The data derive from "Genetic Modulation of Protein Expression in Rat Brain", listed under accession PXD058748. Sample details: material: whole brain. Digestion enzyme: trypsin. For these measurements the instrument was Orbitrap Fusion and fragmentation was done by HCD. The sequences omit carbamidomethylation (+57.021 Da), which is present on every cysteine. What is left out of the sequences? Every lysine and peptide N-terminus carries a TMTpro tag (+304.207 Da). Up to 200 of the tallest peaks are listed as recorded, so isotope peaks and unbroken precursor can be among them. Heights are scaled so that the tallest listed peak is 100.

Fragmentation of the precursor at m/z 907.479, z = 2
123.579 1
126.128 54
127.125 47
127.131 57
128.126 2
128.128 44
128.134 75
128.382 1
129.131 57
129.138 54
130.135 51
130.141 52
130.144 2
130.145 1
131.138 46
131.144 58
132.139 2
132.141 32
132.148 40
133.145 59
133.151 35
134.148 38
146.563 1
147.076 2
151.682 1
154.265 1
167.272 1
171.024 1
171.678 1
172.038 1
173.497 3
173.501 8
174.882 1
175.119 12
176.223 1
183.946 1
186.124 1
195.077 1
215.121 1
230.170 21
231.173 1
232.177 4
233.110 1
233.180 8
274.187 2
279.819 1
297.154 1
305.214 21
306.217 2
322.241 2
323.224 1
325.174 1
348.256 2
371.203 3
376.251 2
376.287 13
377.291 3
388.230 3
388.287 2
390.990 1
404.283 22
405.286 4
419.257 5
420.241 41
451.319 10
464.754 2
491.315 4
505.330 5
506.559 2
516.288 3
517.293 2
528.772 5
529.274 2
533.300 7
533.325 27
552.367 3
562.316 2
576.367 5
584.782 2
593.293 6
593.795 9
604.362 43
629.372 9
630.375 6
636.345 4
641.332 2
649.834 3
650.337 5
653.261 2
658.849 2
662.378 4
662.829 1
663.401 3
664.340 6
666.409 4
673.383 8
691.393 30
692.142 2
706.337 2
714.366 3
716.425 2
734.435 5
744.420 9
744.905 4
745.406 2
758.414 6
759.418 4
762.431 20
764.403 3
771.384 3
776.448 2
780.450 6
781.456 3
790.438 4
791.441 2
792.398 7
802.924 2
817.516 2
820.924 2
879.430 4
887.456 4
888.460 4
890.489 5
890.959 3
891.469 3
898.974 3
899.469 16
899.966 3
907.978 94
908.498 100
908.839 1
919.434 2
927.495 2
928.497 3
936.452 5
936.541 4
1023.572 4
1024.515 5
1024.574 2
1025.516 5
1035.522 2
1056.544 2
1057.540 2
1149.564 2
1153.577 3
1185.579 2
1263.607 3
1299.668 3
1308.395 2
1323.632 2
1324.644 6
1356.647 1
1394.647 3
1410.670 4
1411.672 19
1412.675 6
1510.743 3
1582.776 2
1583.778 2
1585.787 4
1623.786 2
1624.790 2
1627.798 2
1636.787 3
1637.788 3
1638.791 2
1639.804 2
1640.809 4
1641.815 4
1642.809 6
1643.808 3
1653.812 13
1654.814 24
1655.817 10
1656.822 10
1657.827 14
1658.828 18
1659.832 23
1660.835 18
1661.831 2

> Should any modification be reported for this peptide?
Modifications to report: none.

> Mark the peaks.
* 175.119 = y1 +R
* 274.187 = y2 +V
* 388.230 = y3 +N
* 516.288 = y4 +Q
* 629.372 = y5 +L
* 758.414 = y6 +E
* 887.456 = y7 +E
* 1024.515 = y8 +H
* 1323.632 = y11 +GNQ
* 1410.670 = y12 +S
* 404.283 = b1 +V
* 491.315 = b2 +S
* 662.378 = b4 +GN
* 790.438 = b5 +Q
* 927.495 = b6 +H
* 1056.544 = b7 +E
* 528.772 = b7 2+
* 1185.579 = b8 +E
* 593.293 = b8 2+
* 649.834 = b9 2+ +L
* 371.203 = y3-NH3
* 584.782 = b8-NH3 2+
* 376.287 = a1
* 305.214 = cleaved tag
* 126.128 = tag reporter
* 127.125 = tag reporter
* 127.131 = tag reporter
* 128.126 = tag reporter
* 128.128 = tag reporter
* 128.134 = tag reporter
* 129.131 = tag reporter
* 129.138 = tag reporter
* 130.135 = tag reporter
* 130.141 = tag reporter
* 130.144 = tag reporter
* 130.145 = tag reporter
* 131.138 = tag reporter
* 131.144 = tag reporter
* 132.139 = tag reporter
* 132.141 = tag reporter
* 132.148 = tag reporter
* 133.145 = tag reporter
* 133.151 = tag reporter
* 134.148 = tag reporter
* 306.217 = cleaved tag isotope
* 377.291 = a1 isotope
* 405.286 = b1 isotope
* 517.293 = y4 isotope
* 529.274 = b7 2+ isotope
* 630.375 = y5 isotope
* 759.418 = y6 isotope
* 791.441 = b5 isotope
* 888.460 = y7 isotope
* 928.497 = b6 isotope
* 1025.516 = y8 isotope
* 1057.540 = b7 isotope

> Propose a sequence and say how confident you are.
VSGNQHEELQNVR (confidence 99%)

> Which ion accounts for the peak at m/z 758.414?
m/z: 758.414 | Ion: y6 | Description: the last 6 residues (ELQNVR), charge 1+